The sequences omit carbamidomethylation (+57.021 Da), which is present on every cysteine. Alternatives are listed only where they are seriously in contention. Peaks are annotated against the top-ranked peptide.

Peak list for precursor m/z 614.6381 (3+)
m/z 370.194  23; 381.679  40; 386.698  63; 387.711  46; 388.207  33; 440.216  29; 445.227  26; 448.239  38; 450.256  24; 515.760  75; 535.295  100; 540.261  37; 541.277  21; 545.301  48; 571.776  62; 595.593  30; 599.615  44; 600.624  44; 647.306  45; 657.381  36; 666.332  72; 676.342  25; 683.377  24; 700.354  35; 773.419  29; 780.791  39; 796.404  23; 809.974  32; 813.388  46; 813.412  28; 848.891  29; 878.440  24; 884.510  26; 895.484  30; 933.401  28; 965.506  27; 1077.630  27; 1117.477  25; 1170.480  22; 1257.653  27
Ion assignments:
b3-H2O	370.194
b3	388.207
y5	535.295
b6	657.381
y6	666.332
y7	813.388
Potential peptides: {"HHIVGIDQEFMSPFGK": "90%"}
Modifications: none; Monoisotopic mass: 1840.8930 Da; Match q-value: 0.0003; Protein: Selenocysteine lyase/Cysteine desulfurase (SAMN05444388_11558, A0A1M5V0B9); Protein's organism: Flavobacterium johnsoniae; Order not fixed by the main ion series: H1-I3, V4-I6, D7-E9, S12-K16

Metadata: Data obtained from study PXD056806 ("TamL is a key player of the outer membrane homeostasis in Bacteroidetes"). Sampled organism(s): Flavobacterium johnsoniae. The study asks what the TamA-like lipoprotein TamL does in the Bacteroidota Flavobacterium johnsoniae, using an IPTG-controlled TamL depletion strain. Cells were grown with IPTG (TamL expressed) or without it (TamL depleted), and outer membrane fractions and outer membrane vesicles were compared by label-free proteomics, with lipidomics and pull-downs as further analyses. Conditions of this sample: medium: CYE medium. The protease used was trypsin. Analysis was carried out on timsTOF Pro.